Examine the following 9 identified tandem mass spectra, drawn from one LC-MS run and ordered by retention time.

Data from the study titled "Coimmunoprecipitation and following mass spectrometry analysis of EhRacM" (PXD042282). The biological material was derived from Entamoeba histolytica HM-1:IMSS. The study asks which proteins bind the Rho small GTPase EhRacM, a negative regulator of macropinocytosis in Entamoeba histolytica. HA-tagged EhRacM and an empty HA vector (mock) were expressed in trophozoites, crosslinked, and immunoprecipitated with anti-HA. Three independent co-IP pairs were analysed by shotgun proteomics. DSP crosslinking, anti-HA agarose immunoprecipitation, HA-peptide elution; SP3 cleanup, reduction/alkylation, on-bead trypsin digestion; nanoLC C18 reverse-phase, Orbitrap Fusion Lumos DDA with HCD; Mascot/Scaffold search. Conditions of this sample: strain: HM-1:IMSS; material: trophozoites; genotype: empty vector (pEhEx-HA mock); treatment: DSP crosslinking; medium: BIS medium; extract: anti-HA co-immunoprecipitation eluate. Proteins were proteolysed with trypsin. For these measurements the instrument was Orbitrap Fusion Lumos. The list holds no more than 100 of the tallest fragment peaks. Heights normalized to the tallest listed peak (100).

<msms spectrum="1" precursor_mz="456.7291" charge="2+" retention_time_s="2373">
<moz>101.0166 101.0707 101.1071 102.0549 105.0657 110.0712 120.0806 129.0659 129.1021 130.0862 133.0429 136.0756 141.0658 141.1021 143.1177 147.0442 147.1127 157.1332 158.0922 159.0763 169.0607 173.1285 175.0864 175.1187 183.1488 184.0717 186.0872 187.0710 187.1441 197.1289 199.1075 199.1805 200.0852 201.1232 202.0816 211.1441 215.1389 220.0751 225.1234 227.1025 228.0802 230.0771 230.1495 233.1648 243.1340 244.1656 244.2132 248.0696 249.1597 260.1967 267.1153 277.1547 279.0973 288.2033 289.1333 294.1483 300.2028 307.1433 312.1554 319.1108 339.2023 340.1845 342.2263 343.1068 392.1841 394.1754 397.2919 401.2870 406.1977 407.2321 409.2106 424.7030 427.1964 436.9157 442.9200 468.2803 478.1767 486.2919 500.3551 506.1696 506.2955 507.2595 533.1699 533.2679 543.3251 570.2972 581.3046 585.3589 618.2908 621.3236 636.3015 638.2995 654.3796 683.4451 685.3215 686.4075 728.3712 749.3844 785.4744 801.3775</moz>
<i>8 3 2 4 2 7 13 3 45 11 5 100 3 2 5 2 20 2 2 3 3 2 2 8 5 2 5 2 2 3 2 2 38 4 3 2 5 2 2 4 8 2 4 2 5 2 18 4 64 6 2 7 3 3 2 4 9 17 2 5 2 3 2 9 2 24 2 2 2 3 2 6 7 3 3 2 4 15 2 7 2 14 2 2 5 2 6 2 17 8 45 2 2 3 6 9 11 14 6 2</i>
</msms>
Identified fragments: 147.1127 -> y1 +K, 307.1433 -> y2 +C(cam), 394.1754 -> y3 +S, 507.2595 -> y4 +L, 636.3015 -> y5 +E, 749.3844 -> y6 +I, 277.1547 -> b2 +YI, 406.1977 -> b3 +E, 129.1021 -> y1-H2O, 130.0862 -> y1-NH3, 289.1333 -> y2-H2O, 618.2908 -> y5-H2O, 249.1597 -> a2, 173.1285 -> internal LS-CO, 201.1232 -> internal LS, 215.1389 -> internal IE-CO, 220.0751 -> internal SC(cam)-CO, 225.1234 -> internal IE-H2O, 243.1340 -> internal IE, 248.0696 -> internal SC(cam), 101.1071 -> imm(K), 102.0549 -> imm(E), 133.0429 -> imm(C(cam)), 136.0756 -> imm(Y)
Call: YIELSC(cam)K
Chance of being right: 99%

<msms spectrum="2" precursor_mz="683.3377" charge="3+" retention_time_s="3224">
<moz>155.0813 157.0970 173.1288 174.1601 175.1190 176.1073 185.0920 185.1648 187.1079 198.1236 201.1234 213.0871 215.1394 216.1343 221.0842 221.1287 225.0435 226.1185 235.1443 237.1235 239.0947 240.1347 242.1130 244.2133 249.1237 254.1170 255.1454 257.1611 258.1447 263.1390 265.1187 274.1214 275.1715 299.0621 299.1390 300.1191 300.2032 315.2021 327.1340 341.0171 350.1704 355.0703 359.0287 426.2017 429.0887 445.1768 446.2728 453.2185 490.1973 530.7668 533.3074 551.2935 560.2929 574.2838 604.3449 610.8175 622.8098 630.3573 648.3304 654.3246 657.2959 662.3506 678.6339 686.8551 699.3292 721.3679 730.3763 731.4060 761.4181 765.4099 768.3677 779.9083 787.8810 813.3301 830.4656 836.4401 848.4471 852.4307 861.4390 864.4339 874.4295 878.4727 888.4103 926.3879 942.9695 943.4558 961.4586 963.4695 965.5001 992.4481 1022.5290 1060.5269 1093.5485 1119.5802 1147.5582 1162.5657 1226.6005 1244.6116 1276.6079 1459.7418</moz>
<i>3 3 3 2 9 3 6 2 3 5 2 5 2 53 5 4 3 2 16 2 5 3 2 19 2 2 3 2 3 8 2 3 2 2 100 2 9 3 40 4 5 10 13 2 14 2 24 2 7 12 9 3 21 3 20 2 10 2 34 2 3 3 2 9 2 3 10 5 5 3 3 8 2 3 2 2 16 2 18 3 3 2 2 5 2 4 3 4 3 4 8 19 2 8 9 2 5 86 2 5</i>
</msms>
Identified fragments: 175.1190 -> y1 +R, 446.2728 -> y4 +GTL, 648.3304 -> y6 +SD, 761.4181 -> y7 +I, 848.4471 -> y8 +S, 963.4695 -> y9 +D, 1060.5269 -> y10 +P, 530.7668 -> y10(2+), 1147.5582 -> y11 +S, 574.2838 -> y11(2+), 1244.6116 -> y12 +P, 622.8098 -> y12(2+), 686.8551 -> y13(2+) +K, 1459.7418 -> y14 +S, 730.3763 -> y14(2+), 779.9083 -> y15(2+) +V, 861.4390 -> y16(2+) +Y, 942.9695 -> y17(2+) +Y, 327.1340 -> b2 +YY, 490.1973 -> b3 +Y, 1226.6005 -> y12-H2O, 721.3679 -> y14-H2O(2+), 852.4307 -> y16-H2O(2+), 299.1390 -> a2, 157.0970 -> internal PS-CO, 173.1288 -> internal SI-CO, 185.0920 -> internal PS, 187.1079 -> internal VS, 198.1236 -> internal SK-H2O, 201.1234 -> internal SI, 213.0871 -> internal PD, 215.1394 -> internal TL, 216.1343 -> internal SK, 235.1443 -> internal YV-CO, 263.1390 -> internal YV, 300.1191 -> internal SPD, 315.2021 -> internal VSK, 350.1704 -> internal YVS, 426.2017 -> internal YYV
Call: YYYVSKPSPDSISDGTLR
Chance of being right: 99%

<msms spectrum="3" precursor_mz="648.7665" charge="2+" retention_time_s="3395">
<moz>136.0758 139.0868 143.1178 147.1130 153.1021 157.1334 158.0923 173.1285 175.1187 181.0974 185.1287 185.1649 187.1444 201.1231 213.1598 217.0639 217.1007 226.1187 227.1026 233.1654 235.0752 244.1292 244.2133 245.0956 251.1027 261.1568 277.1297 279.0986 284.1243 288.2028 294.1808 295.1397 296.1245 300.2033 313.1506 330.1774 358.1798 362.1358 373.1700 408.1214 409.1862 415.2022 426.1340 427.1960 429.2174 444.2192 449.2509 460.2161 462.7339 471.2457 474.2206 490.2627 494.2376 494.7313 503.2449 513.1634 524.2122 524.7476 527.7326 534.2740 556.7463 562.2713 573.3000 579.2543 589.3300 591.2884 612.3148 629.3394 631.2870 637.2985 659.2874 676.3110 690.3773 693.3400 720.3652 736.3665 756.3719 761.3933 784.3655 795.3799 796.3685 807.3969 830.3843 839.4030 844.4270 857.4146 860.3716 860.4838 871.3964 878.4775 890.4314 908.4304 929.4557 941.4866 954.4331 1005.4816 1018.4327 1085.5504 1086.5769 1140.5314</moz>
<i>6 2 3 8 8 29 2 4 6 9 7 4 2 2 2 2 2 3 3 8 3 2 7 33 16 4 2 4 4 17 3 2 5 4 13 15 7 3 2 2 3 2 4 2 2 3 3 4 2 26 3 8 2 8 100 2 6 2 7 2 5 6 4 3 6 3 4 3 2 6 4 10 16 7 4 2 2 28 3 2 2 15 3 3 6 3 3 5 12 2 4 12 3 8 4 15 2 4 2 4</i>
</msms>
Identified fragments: 175.1187 -> y1 +R, 409.1862 -> y3 +M(ox)S, 524.2122 -> y4 +D, 637.2985 -> y5 +I, 784.3655 -> y6 +F, 871.3964 -> y7 +S, 1018.4327 -> y8 +M(ox), 279.0986 -> b2 +DY, 426.1340 -> b3 +M(ox), 513.1634 -> b4 +S, 158.0923 -> y1-NH3, 460.2161 -> y4-CH4SO, 573.3000 -> y5-CH4SO, 720.3652 -> y6-CH4SO, 807.3969 -> y7-CH4SO, 427.1960 -> y7-H2O(2+), 954.4331 -> y8-CH4SO, 362.1358 -> b3-CH4SO, 408.1214 -> b3-H2O, 251.1027 -> a2, 136.0758 -> imm(Y)
Call: DYM(ox)SFIDM(ox)SR
Chance of being right: 90%
Apparently also in the isolation window: FIQEHTTPEGITVSDLR (3+, m/z 648.33): 288.2028 -> y2, 490.2627 -> y4, 589.3300 -> y5, 690.3773 -> y6, 756.3719 -> b6, 857.4146 -> b7, 860.4838 -> y8, 1086.5769 -> y10, 1140.5314 -> b10

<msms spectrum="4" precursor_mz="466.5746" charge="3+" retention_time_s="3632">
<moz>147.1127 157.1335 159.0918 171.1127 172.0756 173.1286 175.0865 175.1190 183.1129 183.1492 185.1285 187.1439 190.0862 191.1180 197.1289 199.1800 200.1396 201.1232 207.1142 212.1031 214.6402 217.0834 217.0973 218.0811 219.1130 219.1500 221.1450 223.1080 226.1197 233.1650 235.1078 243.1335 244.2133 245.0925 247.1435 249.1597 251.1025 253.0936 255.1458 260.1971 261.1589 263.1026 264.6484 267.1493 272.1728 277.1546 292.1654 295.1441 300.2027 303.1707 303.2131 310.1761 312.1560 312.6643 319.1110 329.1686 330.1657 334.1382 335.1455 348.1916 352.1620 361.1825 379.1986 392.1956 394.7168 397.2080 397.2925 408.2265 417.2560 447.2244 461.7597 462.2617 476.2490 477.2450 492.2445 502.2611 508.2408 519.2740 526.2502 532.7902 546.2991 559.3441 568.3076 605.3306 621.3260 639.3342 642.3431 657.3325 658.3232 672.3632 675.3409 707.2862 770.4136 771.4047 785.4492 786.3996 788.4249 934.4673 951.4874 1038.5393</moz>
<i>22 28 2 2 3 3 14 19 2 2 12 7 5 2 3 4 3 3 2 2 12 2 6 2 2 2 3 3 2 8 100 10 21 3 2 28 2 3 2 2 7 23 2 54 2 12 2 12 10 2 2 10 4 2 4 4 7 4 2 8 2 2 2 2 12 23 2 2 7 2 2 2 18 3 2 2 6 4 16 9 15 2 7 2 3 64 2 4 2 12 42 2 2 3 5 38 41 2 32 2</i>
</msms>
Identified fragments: 175.1190 -> y1 +R, 303.2131 -> y2 +K, 417.2560 -> y3 +N, 546.2991 -> y4 +E, 675.3409 -> y5 +E, 788.4249 -> y6 +L, 394.7168 -> y6(2+), 951.4874 -> y7 +Y, 476.2490 -> y7(2+), 532.7902 -> y8(2+) +L, 568.3076 -> y9(2+) +A, 263.1026 -> b2 +DF, 334.1382 -> b3 +A, 447.2244 -> b4 +L, 264.6484 -> y4-H2O(2+), 657.3325 -> y5-H2O, 329.1686 -> y5-H2O(2+), 770.4136 -> y6-H2O, 771.4047 -> y6-NH3, 934.4673 -> y7-NH3, 245.0925 -> b2-H2O, 235.1078 -> a2, 348.1916 -> internal ALY
Call: DFALYLEENKR
Chance of being right: 99%

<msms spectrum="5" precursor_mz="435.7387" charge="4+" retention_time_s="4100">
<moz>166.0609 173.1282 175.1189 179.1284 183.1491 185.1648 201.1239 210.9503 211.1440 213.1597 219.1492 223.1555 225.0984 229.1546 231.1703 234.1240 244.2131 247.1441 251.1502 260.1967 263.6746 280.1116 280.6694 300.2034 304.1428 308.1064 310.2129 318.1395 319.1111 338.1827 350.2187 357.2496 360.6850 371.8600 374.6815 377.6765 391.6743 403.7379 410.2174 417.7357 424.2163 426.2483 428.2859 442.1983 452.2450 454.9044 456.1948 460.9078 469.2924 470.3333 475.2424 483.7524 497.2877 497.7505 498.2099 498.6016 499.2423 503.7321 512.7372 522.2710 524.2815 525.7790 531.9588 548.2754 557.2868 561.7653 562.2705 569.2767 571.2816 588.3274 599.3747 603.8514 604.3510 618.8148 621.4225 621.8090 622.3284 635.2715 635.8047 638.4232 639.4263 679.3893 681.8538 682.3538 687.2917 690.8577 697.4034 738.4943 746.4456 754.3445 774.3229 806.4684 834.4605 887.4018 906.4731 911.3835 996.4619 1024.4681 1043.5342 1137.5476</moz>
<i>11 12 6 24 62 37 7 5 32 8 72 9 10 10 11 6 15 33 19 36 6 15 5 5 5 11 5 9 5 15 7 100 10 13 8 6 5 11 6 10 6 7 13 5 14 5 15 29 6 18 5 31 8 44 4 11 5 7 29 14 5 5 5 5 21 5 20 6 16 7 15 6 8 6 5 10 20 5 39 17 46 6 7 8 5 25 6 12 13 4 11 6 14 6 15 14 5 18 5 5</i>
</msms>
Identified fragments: 260.1967 -> y2 +LK, 357.2496 -> y3 +P, 179.1284 -> y3(2+), 470.3333 -> y4 +L, 599.3747 -> y5 +E, 746.4456 -> y6 +F, 906.4731 -> y7 +C(cam), 1043.5342 -> y8 +H, 522.2710 -> y8(2+), 622.3284 -> y10(2+) +SL, 690.8577 -> y11(2+) +H, 460.9078 -> y11(3+), 498.6016 -> y12(3+) +I, 247.1441 -> b2 +FV, 497.2877 -> b4 +IH, 697.4034 -> b6 +SL, 834.4605 -> b7 +H, 417.7357 -> b7(2+), 497.7505 -> b8(2+) +C(cam), 571.2816 -> b9(2+) +F, 635.8047 -> b10(2+) +E, 681.8538 -> y11-H2O(2+), 679.3893 -> b6-H2O, 219.1492 -> a2, 469.2924 -> a4, 806.4684 -> a7, 173.1282 -> internal SL-CO, 183.1491 -> internal LP-CO, 185.1648 -> internal VI-CO, 201.1239 -> internal SL, 211.1440 -> internal LP, 213.1597 -> internal VI, 223.1555 -> internal IH-CO, 225.0984 -> internal HS, 251.1502 -> internal IH, 280.1116 -> internal C(cam)F-CO, 308.1064 -> internal C(cam)F, 338.1827 -> internal IHS, 350.2187 -> internal VIH, 475.2424 -> internal HSLH, 498.2099 -> internal SLHC(cam), 682.3538 -> y11-H2O(2+)+i
Call: FVIHSLHC(cam)FELPLK
Chance of being right: 99%

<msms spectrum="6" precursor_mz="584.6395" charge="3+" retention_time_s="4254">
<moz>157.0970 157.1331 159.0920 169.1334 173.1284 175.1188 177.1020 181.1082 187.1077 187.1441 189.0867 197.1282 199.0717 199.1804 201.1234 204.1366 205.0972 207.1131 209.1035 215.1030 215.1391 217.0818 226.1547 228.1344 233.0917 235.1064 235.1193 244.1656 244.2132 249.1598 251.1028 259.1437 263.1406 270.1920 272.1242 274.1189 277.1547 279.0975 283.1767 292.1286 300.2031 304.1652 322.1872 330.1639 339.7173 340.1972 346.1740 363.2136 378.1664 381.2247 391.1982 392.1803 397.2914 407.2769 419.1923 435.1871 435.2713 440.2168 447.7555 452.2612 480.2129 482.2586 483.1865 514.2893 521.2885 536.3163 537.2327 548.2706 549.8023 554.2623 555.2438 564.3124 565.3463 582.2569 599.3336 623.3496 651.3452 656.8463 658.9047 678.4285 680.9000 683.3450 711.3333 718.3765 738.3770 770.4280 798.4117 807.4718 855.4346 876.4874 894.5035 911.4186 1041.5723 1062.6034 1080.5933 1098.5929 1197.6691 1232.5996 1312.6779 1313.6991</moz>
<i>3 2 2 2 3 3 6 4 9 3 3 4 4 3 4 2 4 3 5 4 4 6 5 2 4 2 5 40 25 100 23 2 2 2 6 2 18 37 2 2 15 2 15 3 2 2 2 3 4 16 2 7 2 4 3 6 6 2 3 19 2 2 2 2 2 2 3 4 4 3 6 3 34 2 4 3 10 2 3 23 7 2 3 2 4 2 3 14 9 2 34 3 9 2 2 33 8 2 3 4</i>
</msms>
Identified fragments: 244.1656 -> y2 +PK, 381.2247 -> y3 +H, 452.2612 -> y4 +A, 565.3463 -> y5 +I, 283.1767 -> y5(2+), 678.4285 -> y6 +I, 339.7173 -> y6(2+), 807.4718 -> y7 +E, 894.5035 -> y8 +S, 447.7555 -> y8(2+), 1041.5723 -> y9 +F, 521.2885 -> y9(2+), 1098.5929 -> y10 +G, 549.8023 -> y10(2+), 1197.6691 -> y11 +V, 599.3336 -> y11(2+), 1312.6779 -> y12 +D, 656.8463 -> y12(2+), 738.3770 -> y13(2+) +Y, 277.1547 -> b2 +YI, 440.2168 -> b3 +Y, 555.2438 -> b4 +D, 711.3333 -> b6 +VG, 226.1547 -> y2-H2O, 363.2136 -> y3-H2O, 876.4874 -> y8-H2O, 259.1437 -> b2-H2O, 537.2327 -> b4-H2O, 249.1598 -> a2, 157.0970 -> internal VG, 177.1020 -> internal GF-CO, 181.1082 -> internal AH-CO, 187.1077 -> internal DV-CO, 189.0867 -> internal SE-CO, 199.0717 -> internal SE-H2O, 205.0972 -> internal GF, 207.1131 -> internal FS-CO, 209.1035 -> internal AH, 215.1030 -> internal DV, 217.0818 -> internal SE, 235.1064 -> internal FS, 235.1193 -> internal HP, 251.1028 -> internal YD-CO, 272.1242 -> internal DVG, 274.1189 -> internal GFS-H2O, 279.0975 -> internal YD, 292.1286 -> internal GFS, 304.1652 -> internal VGF, 322.1872 -> internal IAH, 330.1639 -> internal SEI, 378.1664 -> internal YDV, 391.1982 -> internal VGFS, 392.1803 -> internal IYD, 419.1923 -> internal DVGF, 435.1871 -> internal YDVG, 435.2713 -> internal IIAH
Call: YIYDVGFSEIIAHPK
Chance of being right: 99%

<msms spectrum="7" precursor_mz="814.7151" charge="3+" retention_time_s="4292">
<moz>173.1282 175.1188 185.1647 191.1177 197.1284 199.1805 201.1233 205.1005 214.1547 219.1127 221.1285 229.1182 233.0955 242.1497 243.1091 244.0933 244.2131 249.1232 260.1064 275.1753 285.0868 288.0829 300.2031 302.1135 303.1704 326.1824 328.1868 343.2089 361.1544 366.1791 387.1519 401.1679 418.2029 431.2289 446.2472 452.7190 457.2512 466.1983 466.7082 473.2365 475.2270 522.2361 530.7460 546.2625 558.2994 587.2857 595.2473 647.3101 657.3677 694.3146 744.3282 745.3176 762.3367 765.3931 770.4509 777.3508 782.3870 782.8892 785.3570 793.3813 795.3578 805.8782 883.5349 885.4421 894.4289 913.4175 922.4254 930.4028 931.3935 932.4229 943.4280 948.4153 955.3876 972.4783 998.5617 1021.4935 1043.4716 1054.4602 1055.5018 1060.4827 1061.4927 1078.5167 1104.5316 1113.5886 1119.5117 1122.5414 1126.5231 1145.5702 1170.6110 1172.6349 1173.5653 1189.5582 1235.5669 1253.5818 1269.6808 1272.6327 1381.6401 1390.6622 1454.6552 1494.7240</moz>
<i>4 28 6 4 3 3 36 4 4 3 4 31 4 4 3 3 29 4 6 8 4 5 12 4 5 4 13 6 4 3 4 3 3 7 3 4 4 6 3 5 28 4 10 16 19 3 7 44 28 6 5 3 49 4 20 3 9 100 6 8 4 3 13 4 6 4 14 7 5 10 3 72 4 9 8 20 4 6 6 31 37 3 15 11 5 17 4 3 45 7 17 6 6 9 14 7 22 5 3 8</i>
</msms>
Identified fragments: 175.1188 -> y1 +R, 418.2029 -> y3 +NE, 475.2270 -> y4 +G, 546.2625 -> y5 +A, 647.3101 -> y6 +T, 762.3367 -> y7 +D, 948.4153 -> y8 +W, 1061.4927 -> y9 +I, 1189.5582 -> y10 +Q, 229.1182 -> b2 +DL, 328.1868 -> b3 +V, 793.3813 -> b7, 922.4254 -> b8 +E, 1021.4935 -> b9 +V, 1122.5414 -> b10 +T, 1253.5818 -> b11 +M, 1381.6401 -> b12 +Q, 1494.7240 -> b13 +I, 744.3282 -> y7-H2O, 745.3176 -> y7-NH3, 930.4028 -> y8-H2O, 931.3935 -> y8-NH3, 466.1983 -> y8-NH3(2+), 1104.5316 -> b10-H2O, 1235.5669 -> b11-H2O, 201.1233 -> a2, 765.3931 -> a7, 894.4289 -> a8, 205.1005 -> internal TM-CO, 214.1547 -> internal QI-CO, 233.0955 -> internal TM, 242.1497 -> internal QI, 243.1091 -> internal AGN, 244.0933 -> internal NE, 260.1064 -> internal MQ, 302.1135 -> internal WD, 361.1544 -> internal TMQ, 366.1791 -> internal HEV
Call: DLVVDNHEVTMQIWDTAGNER
Chance of being right: 99%

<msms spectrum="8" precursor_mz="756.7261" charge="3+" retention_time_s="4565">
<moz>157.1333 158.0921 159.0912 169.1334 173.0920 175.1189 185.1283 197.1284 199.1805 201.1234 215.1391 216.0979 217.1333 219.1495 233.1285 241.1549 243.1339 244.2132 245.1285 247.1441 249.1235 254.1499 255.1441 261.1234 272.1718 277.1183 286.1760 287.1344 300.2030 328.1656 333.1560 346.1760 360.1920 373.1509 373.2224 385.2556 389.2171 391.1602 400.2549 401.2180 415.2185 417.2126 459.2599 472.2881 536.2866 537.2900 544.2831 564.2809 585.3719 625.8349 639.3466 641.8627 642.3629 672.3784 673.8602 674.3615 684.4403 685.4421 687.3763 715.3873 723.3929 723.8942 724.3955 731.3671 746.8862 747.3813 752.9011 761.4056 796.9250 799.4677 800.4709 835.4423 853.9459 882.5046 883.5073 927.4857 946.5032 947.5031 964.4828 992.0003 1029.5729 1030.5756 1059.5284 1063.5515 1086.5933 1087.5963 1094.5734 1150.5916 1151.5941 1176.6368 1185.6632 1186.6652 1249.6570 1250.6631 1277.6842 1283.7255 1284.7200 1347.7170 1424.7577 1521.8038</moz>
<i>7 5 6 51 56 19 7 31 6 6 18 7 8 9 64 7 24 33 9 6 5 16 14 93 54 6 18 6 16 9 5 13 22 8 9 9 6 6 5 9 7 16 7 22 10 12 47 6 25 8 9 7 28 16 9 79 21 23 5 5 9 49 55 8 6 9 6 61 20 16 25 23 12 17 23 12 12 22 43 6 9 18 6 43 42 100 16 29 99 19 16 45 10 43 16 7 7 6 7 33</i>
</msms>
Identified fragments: 175.1189 -> y1 +R, 544.2831 -> y5, 672.3784 -> y6 +K, 835.4423 -> y7 +Y, 964.4828 -> y8 +E, 1063.5515 -> y9 +V, 1176.6368 -> y10 +L, 1277.6842 -> y11 +T, 639.3466 -> y11(2+), 1424.7577 -> y12 +F, 1521.8038 -> y13 +P, 761.4056 -> y13(2+), 796.9250 -> y14(2+) +A, 853.9459 -> y15(2+) +N, 927.4857 -> y16(2+) +F, 992.0003 -> y17(2+) +E, 173.0920 -> b2 +TA, 286.1760 -> b3 +L, 415.2185 -> b4 +E, 158.0921 -> y1-NH3, 328.1656 -> internal PFT-H2O, 333.1560 -> internal FNA, 346.1760 -> internal PFT, 373.1509 -> internal EFN-H2O, 389.2171 -> internal YKP, 391.1602 -> internal EFN, 459.2599 -> internal PFTL
Call: TALEFNAPFTLVEYKPNTGR
Chance of being right: 99%
Apparently also in the isolation window: YPVGFM(ox)DVLSIPR (2+, m/z 755.39): 261.1234 -> b2, 272.1718 -> y2, 360.1920 -> b3, 385.2556 -> y3, 417.2126 -> b4, 472.2881 -> y4, 564.2809 -> b5, 585.3719 -> y5, 684.4403 -> y6, 799.4677 -> y7, 946.5032 -> y8, 1150.5916 -> y10, 1249.6570 -> y11

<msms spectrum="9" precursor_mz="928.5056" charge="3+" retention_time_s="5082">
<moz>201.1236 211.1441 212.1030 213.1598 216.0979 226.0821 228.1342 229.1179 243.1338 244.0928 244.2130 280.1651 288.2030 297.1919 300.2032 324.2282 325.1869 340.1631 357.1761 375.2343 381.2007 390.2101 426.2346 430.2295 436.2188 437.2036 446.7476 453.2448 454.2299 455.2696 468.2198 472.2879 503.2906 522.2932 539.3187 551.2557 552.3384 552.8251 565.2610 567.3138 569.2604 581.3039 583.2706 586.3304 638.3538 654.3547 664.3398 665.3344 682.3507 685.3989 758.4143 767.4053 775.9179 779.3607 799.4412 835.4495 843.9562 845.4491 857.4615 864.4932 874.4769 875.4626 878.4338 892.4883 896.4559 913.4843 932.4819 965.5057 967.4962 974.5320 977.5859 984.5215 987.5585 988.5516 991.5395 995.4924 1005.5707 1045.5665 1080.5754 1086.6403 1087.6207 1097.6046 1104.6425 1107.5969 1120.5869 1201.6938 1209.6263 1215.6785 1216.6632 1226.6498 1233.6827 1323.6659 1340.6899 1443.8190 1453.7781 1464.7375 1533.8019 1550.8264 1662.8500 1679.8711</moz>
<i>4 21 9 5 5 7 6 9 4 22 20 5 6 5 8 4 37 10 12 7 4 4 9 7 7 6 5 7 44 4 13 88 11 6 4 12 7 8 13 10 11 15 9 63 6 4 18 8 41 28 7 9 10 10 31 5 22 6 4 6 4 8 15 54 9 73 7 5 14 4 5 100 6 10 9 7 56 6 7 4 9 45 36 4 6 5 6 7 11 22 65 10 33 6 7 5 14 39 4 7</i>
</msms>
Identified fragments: 288.2030 -> y2 +IR, 375.2343 -> y3 +S, 472.2879 -> y4 +P, 586.3304 -> y5 +N, 685.3989 -> y6 +V, 799.4412 -> y7 +N, 913.4843 -> y8 +N, 984.5215 -> y9 +A, 1097.6046 -> y10 +L, 1226.6498 -> y11 +E, 1340.6899 -> y12 +N, 1453.7781 -> y13 +L, 1550.8264 -> y14 +P, 775.9179 -> y14(2+), 1679.8711 -> y15 +E, 211.1441 -> b2 +LP, 325.1869 -> b3 +N, 453.2448 -> b4 +Q, 581.3039 -> b5 +Q, 682.3507 -> b6 +T, 892.4883 -> b8 +PL, 1005.5707 -> b9 +L, 1104.6425 -> b10 +V, 1233.6827 -> b11 +E, 1443.8190 -> b13 +PL, 228.1342 -> y4-NH3(2+), 896.4559 -> y8-NH3, 967.4962 -> y9-NH3, 1080.5754 -> y10-NH3, 1209.6263 -> y11-NH3, 1323.6659 -> y12-NH3, 1533.8019 -> y14-NH3, 767.4053 -> y14-NH3(2+), 1662.8500 -> y15-NH3, 436.2188 -> b4-NH3, 664.3398 -> b6-H2O, 874.4769 -> b8-H2O, 875.4626 -> b8-NH3, 987.5585 -> b9-H2O, 988.5516 -> b9-NH3, 1087.6207 -> b10-NH3, 1215.6785 -> b11-H2O, 1216.6632 -> b11-NH3, 297.1919 -> a3, 654.3547 -> a6, 864.4932 -> a8, 201.1236 -> internal SI, 212.1030 -> internal PN, 213.1598 -> internal LV, 216.0979 -> internal NE-CO, 226.0821 -> internal NE-H2O, 229.1179 -> internal VE, 243.1338 -> internal EL, 244.0928 -> internal NE, 324.2282 -> internal PLL, 340.1631 -> internal PNQ, 357.1761 -> internal LNE, 454.2299 -> internal EPLN, 468.2198 -> internal PNQQ, 552.3384 -> internal PLLVE, 567.3138 -> internal PLNEL, 638.3538 -> internal PLNELA
Call: LPNQQTPLLVEPLNELANNVNPSIR
Chance of being right: 98%